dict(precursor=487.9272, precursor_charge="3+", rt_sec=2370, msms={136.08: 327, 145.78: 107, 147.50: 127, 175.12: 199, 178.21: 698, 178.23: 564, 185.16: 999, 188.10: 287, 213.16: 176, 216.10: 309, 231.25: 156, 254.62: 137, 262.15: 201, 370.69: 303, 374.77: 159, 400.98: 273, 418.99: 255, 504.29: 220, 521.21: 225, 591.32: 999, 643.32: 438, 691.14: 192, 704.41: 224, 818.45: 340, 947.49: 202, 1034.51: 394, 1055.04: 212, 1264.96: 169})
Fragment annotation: [(175.12, "y1"), (262.15, "y2"), (504.29, "y3"), (591.32, "y4"), (704.41, "y5"), (818.45, "y6"), (947.49, "y7"), (1034.51, "y8"), (213.16, "b2"), (185.16, "a2"), (188.10, "int(NT-CO)"), (216.10, "int(NT)")]
Likeliest peptide: LVNTSENLSK[+114.0429]SR 0.99
Modified residues: a diglycine remnant of ubiquitin on K10
Chemical formula: C59H104N20O23
Calculated monoisotopic mass: 1460.7583 Da
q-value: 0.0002
Measured neutral mass: 1460.760 Da
Order taken from the database: L1-V2, N3-T4

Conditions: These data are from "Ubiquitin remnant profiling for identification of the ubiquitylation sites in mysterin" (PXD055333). Organism(s): Homo sapiens. Conditions of this sample: strain: HEK293T; material: cells; genotype: mysterin ATPase mutant (K2426A/K2775A) overexpression; extract: K-ε-GG ubiquitin remnant peptide enrichment. Proteolysis: trypsin. The instrument was Orbitrap Fusion Lumos, and the fragmentation method was HCD.